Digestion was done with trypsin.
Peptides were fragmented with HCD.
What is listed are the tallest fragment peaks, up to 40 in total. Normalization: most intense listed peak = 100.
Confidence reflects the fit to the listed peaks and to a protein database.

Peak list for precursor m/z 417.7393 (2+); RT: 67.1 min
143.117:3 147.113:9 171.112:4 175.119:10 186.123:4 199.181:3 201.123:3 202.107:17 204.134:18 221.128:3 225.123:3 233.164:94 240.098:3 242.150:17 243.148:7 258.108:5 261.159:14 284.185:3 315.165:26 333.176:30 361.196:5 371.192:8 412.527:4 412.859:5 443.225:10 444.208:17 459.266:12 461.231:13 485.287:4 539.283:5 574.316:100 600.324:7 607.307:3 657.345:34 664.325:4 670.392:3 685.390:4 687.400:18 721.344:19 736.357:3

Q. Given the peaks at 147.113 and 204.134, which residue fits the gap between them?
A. gap=57.021; residue=glycine (G); residue mass=57.021

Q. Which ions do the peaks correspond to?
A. [(147.11, "y1"), (186.12, "y2-H2O"), (204.13, "y2"), (233.16, "a2"), (240.10, "internal-QE-H2O"), (242.15, "internal-LQ"), (243.15, "b2-H2O"), (258.11, "internal-QE"), (261.16, "b2"), (315.17, "y3-H2O"), (333.18, "y3"), (371.19, "internal-LQE"), (443.23, "y4-H2O"), (444.21, "y4-NH3"), (461.23, "y4"), (574.32, "y5"), (687.40, "y6")]

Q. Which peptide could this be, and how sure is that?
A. FILQEGK (0.99)

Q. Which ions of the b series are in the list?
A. b2.

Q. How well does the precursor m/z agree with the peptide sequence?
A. Compared with the calculated m/z (417.7396), the error amounts to -0.8 ppm.

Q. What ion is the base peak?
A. It is y5 at m/z 574.316: the last 5 residues (LQEGK), charge 1+.

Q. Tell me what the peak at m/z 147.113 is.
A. The signal at m/z 147.113 corresponds to y1, namely the last residue (K), charge 1+.